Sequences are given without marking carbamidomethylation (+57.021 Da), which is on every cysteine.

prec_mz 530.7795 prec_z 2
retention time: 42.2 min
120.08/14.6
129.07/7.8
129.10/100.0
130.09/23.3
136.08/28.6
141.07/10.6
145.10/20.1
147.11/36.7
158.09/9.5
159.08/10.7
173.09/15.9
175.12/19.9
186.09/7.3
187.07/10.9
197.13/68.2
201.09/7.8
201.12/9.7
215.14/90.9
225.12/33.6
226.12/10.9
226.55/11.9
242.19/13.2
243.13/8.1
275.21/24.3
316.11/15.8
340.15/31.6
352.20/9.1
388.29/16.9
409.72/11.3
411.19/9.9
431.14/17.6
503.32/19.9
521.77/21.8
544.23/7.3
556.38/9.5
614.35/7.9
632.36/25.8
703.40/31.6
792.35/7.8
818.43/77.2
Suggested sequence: ELDAEDLKK
Probability: 99%
Runners-up: none
Mods: none; Molecular formula: C45H77N11O18; Mass error: -0.3 ppm; Explained intensity: 73%; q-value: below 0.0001; From protein: Pyruvate, phosphate dikinase (Ferpe_0884, H9UBV4); Neutral mass: 1059.544 Da; Termini: one end was not made by the enzyme; Order taken from the database: E1-L2
Interpreted peaks:
129.10  y1-H2O
215.14  a2
818.43  y7
147.11  y1
225.12  b2-H2O
703.40  y6
340.15  b3-H2O
632.36  y5
275.21  y2
130.09  y1-NH3
521.77  p-H2O++
503.32  y4
431.14  internal-DAED
388.29  y3
173.09  internal-AE-CO
316.11  internal-DAE
242.19  internal-LK
409.72  y7++
187.07  internal-DA
159.08  internal-DA-CO
411.19  b4-H2O
352.20  y6++
243.13  b2
614.35  y5-H2O
201.09  internal-AE

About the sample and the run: Sample origin: Fervidobacterium pennivorans DSM 9078. Experimental condition: strain: DSM 9078; genome: CP003260. Peptides were generated by digestion with trypsin. These spectra were measured on Orbitrap Exploris 480.